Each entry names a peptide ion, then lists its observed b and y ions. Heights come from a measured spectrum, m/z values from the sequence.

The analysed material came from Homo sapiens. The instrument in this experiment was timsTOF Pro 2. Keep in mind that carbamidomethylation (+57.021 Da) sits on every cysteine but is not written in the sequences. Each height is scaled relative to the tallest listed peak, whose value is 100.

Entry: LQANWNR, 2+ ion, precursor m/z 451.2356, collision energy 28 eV
#1 (242.150,28) "b2"
#2 (475.241,19) "y3"
#3 (589.284,65) "y4"
#4 (660.321,100) "y5"
#5 (788.380,28) "y6"

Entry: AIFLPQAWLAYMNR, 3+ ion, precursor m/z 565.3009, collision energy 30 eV
#1 (420.202,96) "y3"
#2 (583.266,39) "y4"
#3 (625.311,100) "y10(2+)"
#4 (654.303,21) "y5"
#5 (953.466,15) "y7"

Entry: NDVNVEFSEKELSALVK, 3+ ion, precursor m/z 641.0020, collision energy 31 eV
#1 (329.146,82) "b3"
#2 (430.302,60) "y4"
#3 (443.188,62) "b4"
#4 (517.334,28) "y5"
#5 (542.257,29) "b5"
#6 (552.319,93) "y10(2+)"
#7 (625.853,85) "y11(2+)"
#8 (630.419,13) "y6"
#9 (671.299,29) "b6"
#10 (690.374,100) "y12(2+)"
#11 (739.909,13) "y13(2+)"
#12 (759.461,15) "y7"
#13 (796.930,56) "y14(2+)"
#14 (838.412,13) "b15(2+)"
#15 (846.464,61) "y15(2+)"
#16 (887.556,38) "y8"
#17 (903.978,71) "y16(2+)"
#18 (1016.599,70) "y9"
#19 (1103.631,79) "y10"
#20 (1250.699,40) "y11"
#21 (1379.742,13) "y12"

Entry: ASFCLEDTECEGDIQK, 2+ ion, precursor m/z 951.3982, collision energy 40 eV
#1 (275.171,22) "y2"
#2 (388.255,36) "y3"
#3 (466.175,100) "b4"
#4 (503.282,27) "y4"
#5 (560.304,11) "y5"
#6 (579.260,36) "b5"
#7 (689.346,23) "y6"
#8 (708.302,31) "b6"
#9 (823.329,39) "b7"
#10 (849.377,56) "y7"
#11 (1053.419,15) "b9"
#12 (1079.467,28) "y9"
#13 (1194.494,47) "y10"
#14 (1213.450,44) "b10"
#15 (1323.537,78) "y11"
#16 (1436.621,32) "y12"
#17 (1596.652,33) "y13"
#18 (1627.625,26) "b14"

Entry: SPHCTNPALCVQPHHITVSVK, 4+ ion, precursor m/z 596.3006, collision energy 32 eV
#1 (322.151,11) "b3"
#2 (333.213,11) "y3"
#3 (397.666,53) "b7(2+)"
#4 (482.182,48) "b4"
#5 (489.727,25) "b9(2+)"
#6 (509.296,91) "y9(2+)"
#7 (573.325,34) "y10(2+)"
#8 (583.229,100) "b5"
#9 (646.413,56) "y6"
#10 (697.272,63) "b6"
#11 (702.874,10) "y12(2+)"
#12 (759.417,23) "y13(2+)"
#13 (843.461,20) "y15(2+)"
#14 (925.433,11) "b16(2+)"
#15 (1017.584,25) "y9"
#16 (1145.643,24) "y10"

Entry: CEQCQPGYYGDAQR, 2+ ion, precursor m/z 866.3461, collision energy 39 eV
#1 (290.081,25) "b2"
#2 (303.178,32) "y2"
#3 (374.215,45) "y3"
#4 (418.139,46) "b3"
#5 (546.263,52) "y5"
#6 (578.170,55) "b4"
#7 (706.228,51) "b5"
#8 (709.326,28) "y6"
#9 (803.281,10) "b6"
#10 (860.303,9) "b7"
#11 (872.390,4) "y7"
#12 (929.411,4) "y8"
#13 (1023.366,11) "b8"
#14 (1026.464,100) "y9"
#15 (1154.522,21) "y10"
#16 (1186.429,5) "b9"
#17 (1314.553,19) "y11"
#18 (1442.612,6) "y12"

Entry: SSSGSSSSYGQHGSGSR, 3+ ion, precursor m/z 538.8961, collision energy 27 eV
#1 (463.226,85) "y5"
#2 (518.234,54) "y10(2+)"
#3 (561.750,100) "y11(2+)"
#4 (600.285,15) "y6"
#5 (605.242,100) "b13(2+)"
#6 (605.266,90) "y12(2+)"
#7 (648.782,12) "y13(2+)"
#8 (677.293,93) "y14(2+)"
#9 (720.809,29) "y15(2+)"
#10 (785.365,13) "y8"
#11 (948.428,12) "y9"
#12 (1035.460,50) "y10"
#13 (1122.492,67) "y11"

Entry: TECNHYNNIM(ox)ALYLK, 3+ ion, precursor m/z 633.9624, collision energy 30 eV
#1 (260.197,63) "y2"
#2 (423.260,32) "y3"
#3 (434.254,42) "y7(2+)"
#4 (517.193,22) "b8(2+)"
#5 (536.344,100) "y4"
#6 (607.381,51) "y5"
#7 (642.230,66) "b5"
#8 (754.417,44) "y6"
#9 (805.293,31) "b6"
#10 (835.395,10) "y13(2+)"
#11 (1033.379,51) "b8"

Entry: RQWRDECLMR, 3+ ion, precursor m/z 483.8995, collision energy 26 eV
#1 (306.159,100) "y2"
#2 (419.243,16) "y3"
#3 (436.212,47) "b6(2+)"
#4 (471.246,41) "b3"
#5 (516.227,44) "b7(2+)"
#6 (572.769,26) "b8(2+)"
#7 (579.274,47) "y4"
#8 (583.266,40) "y8(2+)"
#9 (638.290,42) "b9(2+)"
#10 (647.295,13) "y9(2+)"
#11 (708.317,23) "y5"
#12 (823.344,36) "y6"

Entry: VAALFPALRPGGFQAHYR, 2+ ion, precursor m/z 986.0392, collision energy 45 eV
#1 (242.150,46) "b3"
#2 (502.302,72) "b5"
#3 (546.278,19) "y4"
#4 (939.577,100) "b9"
#5 (1032.501,86) "y9"

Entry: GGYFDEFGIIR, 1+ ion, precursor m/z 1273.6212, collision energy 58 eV
#1 (288.203,17) "y2"
#2 (458.309,48) "y4"
#3 (605.377,100) "y5"
#4 (734.420,98) "y6"
#5 (849.446,77) "y7"
#6 (1099.510,15) "b10"
#7 (1216.600,65) "y10"

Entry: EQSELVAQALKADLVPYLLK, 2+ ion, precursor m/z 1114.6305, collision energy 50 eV
#1 (258.108,36) "b2"
#2 (373.281,100) "y3"
#3 (474.183,19) "b4"
#4 (633.397,60) "y5"
#5 (686.336,17) "b6"
#6 (732.465,41) "y6"
#7 (757.373,16) "b7"
#8 (956.468,16) "b9"
#9 (960.576,70) "y8"
#10 (1069.552,59) "b10"
#11 (1159.708,17) "y10"
#12 (1272.793,16) "y11"
#13 (1343.830,57) "y12"
#14 (1383.711,92) "b13"

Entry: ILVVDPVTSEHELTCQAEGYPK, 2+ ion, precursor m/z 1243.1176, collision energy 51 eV
#1 (326.244,14) "b3"
#2 (540.339,91) "b5"
#3 (593.293,32) "y5"
#4 (664.330,97) "y6"
#5 (952.419,36) "y8"
#6 (1319.684,32) "b12"
#7 (1648.727,100) "y14"